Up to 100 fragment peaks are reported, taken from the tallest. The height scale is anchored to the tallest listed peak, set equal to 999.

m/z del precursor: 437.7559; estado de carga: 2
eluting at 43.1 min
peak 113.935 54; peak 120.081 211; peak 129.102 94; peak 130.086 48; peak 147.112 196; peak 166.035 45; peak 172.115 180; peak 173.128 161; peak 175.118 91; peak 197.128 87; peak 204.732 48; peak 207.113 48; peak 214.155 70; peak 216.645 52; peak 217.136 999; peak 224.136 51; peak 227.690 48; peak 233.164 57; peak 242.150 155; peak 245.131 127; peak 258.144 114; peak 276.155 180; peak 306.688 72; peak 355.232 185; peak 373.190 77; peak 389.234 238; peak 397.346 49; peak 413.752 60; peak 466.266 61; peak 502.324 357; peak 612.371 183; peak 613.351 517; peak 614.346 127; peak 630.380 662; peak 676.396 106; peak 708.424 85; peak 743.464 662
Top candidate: MLQLLEK [99%]
Mods: none
Formula: C39H71N9O11S
Monoisotopic mass: 873.4994 Da
Bond coverage: 6 of 6
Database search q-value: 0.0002
Protein's organism: Homo sapiens
Stretches of unproven order: none
Fragment ions:
m/z 129.102: y1-H2O
m/z 130.086: y1-NH3
m/z 147.112: y1
m/z 214.155: internal-LQ-CO
m/z 217.136: a2
m/z 242.150: internal-LQ
m/z 245.131: b2
m/z 258.144: y2-H2O
m/z 276.155: y2
m/z 306.688: y5-H2O^2
m/z 355.232: internal-LQL
m/z 373.190: b3
m/z 389.234: y3
m/z 502.324: y4
m/z 612.371: y5-H2O
m/z 613.351: y5-NH3
m/z 630.380: y5
m/z 743.464: y6

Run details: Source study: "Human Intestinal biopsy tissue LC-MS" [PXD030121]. The sample under study is from Homo sapiens. Experimental condition: material: colon biopsy tissue; clinical group: severe ulcerative colitis; treatment: none (no infliximab history). Peptides were generated by digestion with trypsin. Fragment spectra were generated by HCD and measured on Orbitrap Exploris 480.